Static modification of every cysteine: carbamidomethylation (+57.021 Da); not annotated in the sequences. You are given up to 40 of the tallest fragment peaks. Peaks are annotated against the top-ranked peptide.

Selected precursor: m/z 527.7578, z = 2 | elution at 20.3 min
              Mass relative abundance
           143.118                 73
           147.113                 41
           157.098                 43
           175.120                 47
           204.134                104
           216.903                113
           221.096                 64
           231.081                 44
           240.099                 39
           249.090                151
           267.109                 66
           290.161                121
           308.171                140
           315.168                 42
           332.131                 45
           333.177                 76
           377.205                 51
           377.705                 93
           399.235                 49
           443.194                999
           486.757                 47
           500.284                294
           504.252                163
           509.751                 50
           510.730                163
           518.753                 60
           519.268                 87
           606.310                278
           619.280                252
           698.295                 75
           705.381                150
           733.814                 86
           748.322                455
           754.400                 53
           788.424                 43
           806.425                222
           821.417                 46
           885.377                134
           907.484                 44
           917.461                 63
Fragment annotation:
147.11: y1 +K
204.13: y2 +G
333.18: y3 +E
606.31: y6 +SSV
705.38: y7 +V
806.43: y8 +T
907.48: y9 +T
249.09: b2 +M[Oxidation]T
315.17: y3-H2O
788.42: y8-H2O
231.08: b2-H2O
332.13: b3-H2O
221.10: a2
518.75: precursor-H2O++
Leading candidate: M[Oxidation]TTVSSVEGK
Probability correct: 0.99
Other possibilities: nothing close
PTMs: oxidation on M1 | Monoisotopic mass: 1053.5012 Da | Precursor mass error: -0.2 ppm | Explained intensity: 26% | Bonds covered: 7 of 9 | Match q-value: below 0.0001 | Neutral mass: 1053.501 Da | Stretches of unproven order: S5-V7

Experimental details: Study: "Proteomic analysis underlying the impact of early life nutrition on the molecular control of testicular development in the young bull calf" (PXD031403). The sample analysed here came from Bos taurus. Holstein bull calves were fed a high or moderate plane of nutrition for the first 12 weeks of life. Testes parenchyma proteomes were compared to see how early life nutrition affects testicular development. Recorded for this sample: material: testes parenchyma. Proteins were subjected to digestion with trypsin. Which instrument and fragmentation? Q Exactive and HCD.